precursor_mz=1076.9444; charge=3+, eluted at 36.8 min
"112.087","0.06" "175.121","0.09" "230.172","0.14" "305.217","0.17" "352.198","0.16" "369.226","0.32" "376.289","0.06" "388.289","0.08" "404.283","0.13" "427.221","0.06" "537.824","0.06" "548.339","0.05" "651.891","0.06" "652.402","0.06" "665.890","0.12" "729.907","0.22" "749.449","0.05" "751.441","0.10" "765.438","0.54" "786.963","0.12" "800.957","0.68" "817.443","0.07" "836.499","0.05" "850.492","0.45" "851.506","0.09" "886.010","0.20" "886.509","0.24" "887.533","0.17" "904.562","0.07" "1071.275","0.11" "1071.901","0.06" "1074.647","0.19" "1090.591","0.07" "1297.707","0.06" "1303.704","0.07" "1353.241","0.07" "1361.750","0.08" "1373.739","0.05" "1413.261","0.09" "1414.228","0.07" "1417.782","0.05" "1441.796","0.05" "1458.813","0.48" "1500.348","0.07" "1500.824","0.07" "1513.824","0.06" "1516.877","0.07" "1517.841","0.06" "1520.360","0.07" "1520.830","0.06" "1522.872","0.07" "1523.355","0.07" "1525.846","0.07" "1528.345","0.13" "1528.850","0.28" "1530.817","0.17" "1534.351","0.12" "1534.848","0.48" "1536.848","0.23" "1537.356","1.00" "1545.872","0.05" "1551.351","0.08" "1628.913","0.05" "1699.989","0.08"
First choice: (tmtpro)-VGSSLRPSLEAQAVAPSAEWSK(tmtpro)PPR
How sure: confident
Lower-ranked matches: none in contention
PTMs: a TMTpro tag on the N-terminus and a TMTpro tag on K22
Formula: C131[13C]14H236N36[15N]4O42
Monoisotopic mass: 3227.7912 Da
Intensity explained: 52%
Bonds covered: 12 of 24
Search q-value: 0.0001
From protein: Protein bassoon (Bsn, O88737)
Neutral mass: 3227.811 Da
Annotation:
* 112.087 = immonium R-NH3
* 175.121 = y1
* 305.217 = cleaved tag
* 352.198 = y3-NH3
* 369.226 = y3
* 376.289 = a1
* 404.283 = b1
* 427.221 = internal-PSLE
* 537.824 = y6++
* 548.339 = b3
* 665.890 = b10++
* 729.907 = y10++
* 765.438 = b12++
* 800.957 = b13++
* 850.492 = b14++
* 886.010 = b15++
* 886.509 = b15++ iso1
* 887.533 = b6-NH3
* 904.562 = b6
* 1071.275 = precursor-NH3+++
* 1074.647 = y6
* 1361.750 = y9
* 1413.261 = y24++
* 1441.796 = y10-NH3
* 1458.813 = y10
* 1628.913 = y12
* 1699.989 = b14

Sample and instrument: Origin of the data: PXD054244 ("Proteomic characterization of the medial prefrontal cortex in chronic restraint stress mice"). The biological source of the sample is Mus musculus. Recorded for this sample: material: medial prefrontal cortex. Digestion was done with trypsin. The mass spectrometer used for acquisition was Orbitrap Fusion Lumos.